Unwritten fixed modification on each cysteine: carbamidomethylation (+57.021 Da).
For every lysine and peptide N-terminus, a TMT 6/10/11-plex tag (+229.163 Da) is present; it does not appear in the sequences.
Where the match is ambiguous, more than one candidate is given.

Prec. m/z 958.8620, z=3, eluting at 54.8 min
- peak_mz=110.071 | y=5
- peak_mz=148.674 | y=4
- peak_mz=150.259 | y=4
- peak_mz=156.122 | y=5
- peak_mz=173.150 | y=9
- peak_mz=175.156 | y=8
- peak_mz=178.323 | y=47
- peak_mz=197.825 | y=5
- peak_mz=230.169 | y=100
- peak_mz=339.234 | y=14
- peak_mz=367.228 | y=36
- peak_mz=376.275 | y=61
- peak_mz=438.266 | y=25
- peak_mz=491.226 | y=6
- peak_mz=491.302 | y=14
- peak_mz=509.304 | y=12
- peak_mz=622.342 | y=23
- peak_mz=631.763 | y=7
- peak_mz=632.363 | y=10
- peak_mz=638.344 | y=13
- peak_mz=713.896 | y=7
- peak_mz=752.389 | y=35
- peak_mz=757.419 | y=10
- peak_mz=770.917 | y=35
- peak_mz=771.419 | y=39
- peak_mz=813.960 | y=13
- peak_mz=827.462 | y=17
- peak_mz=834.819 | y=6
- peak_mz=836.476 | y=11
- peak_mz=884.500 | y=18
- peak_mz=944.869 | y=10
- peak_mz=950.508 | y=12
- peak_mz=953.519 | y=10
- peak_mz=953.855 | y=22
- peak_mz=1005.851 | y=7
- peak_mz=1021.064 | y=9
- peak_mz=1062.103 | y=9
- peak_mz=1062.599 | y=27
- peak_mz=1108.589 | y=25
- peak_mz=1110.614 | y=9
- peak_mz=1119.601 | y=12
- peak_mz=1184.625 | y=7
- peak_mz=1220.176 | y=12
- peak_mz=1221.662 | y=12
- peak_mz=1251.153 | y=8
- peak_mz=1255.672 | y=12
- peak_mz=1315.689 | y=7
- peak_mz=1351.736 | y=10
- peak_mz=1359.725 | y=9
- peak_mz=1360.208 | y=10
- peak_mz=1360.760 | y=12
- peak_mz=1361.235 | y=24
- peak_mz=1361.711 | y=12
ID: HAAENPGKYNILGTNTIMDK (0.99)
Mods: only the fixed ones | Chemical formula: C118[13C]12H211N30[15N]3O37S | Mass error: -1.3 ppm | Cleavages seen: 15 of 19 | Species: Homo sapiens | Measured neutral mass: 2873.564 Da | Residues the ladder does not order: P6-K8, G13-T14, T16-I17
Fragment annotation:
- peak_mz=110.071 | y=5 | ann=Imm-H
- peak_mz=148.674 | y=4 | ann=n/a
- peak_mz=150.259 | y=4 | ann=n/a
- peak_mz=156.122 | y=5 | ann=n/a
- peak_mz=173.150 | y=9 | ann=n/a
- peak_mz=175.156 | y=8 | ann=n/a
- peak_mz=178.323 | y=47 | ann=n/a
- peak_mz=197.825 | y=5 | ann=n/a
- peak_mz=230.169 | y=100 | ann=intact tag
- peak_mz=339.234 | y=14 | ann=a(1)
- peak_mz=367.228 | y=36 | ann=b(1)
- peak_mz=376.275 | y=61 | ann=y(1)
- peak_mz=438.266 | y=25 | ann=b(2)
- peak_mz=491.226 | y=6 | ann=n/a
- peak_mz=491.302 | y=14 | ann=y(2)
- peak_mz=509.304 | y=12 | ann=b(3)
- peak_mz=622.342 | y=23 | ann=y(3)
- peak_mz=631.763 | y=7 | ann=n/a
- peak_mz=632.363 | y=10 | ann=b(8)++
- peak_mz=638.344 | y=13 | ann=b(4)
- peak_mz=713.896 | y=7 | ann=b(9)++
- peak_mz=752.389 | y=35 | ann=b(5)
- peak_mz=757.419 | y=10 | ann=n/a
- peak_mz=770.917 | y=35 | ann=b(10)++
- peak_mz=771.419 | y=39 | ann=b(10)++ isotope
- peak_mz=813.960 | y=13 | ann=n/a
- peak_mz=827.462 | y=17 | ann=b(11)++
- peak_mz=834.819 | y=6 | ann=n/a
- peak_mz=836.476 | y=11 | ann=y(5)
- peak_mz=884.500 | y=18 | ann=n/a
- peak_mz=944.869 | y=10 | ann=n/a
- peak_mz=950.508 | y=12 | ann=y(6)
- peak_mz=953.519 | y=10 | ann=n/a
- peak_mz=953.855 | y=22 | ann=n/a
- peak_mz=1005.851 | y=7 | ann=n/a
- peak_mz=1021.064 | y=9 | ann=n/a
- peak_mz=1062.103 | y=9 | ann=y(15)++
- peak_mz=1062.599 | y=27 | ann=n/a
- peak_mz=1108.589 | y=25 | ann=y(8)
- peak_mz=1110.614 | y=9 | ann=y(16)-NH3++
- peak_mz=1119.601 | y=12 | ann=n/a
- peak_mz=1184.625 | y=7 | ann=n/a
- peak_mz=1220.176 | y=12 | ann=n/a
- peak_mz=1221.662 | y=12 | ann=y(9)
- peak_mz=1251.153 | y=8 | ann=n/a
- peak_mz=1255.672 | y=12 | ann=n/a
- peak_mz=1315.689 | y=7 | ann=n/a
- peak_mz=1351.736 | y=10 | ann=n/a
- peak_mz=1359.725 | y=9 | ann=n/a
- peak_mz=1360.208 | y=10 | ann=n/a
- peak_mz=1360.760 | y=12 | ann=n/a
- peak_mz=1361.235 | y=24 | ann=n/a
- peak_mz=1361.711 | y=12 | ann=n/a

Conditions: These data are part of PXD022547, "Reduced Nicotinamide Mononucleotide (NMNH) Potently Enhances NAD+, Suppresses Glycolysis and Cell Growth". The specimen is from Homo sapiens. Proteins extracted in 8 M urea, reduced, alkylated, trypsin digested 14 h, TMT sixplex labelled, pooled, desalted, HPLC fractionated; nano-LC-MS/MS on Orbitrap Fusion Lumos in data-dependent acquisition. Sample conditions: material: cultured cells. The digest was prepared with trypsin. Mass spectrometer Orbitrap Fusion Lumos, fragmentation HCD.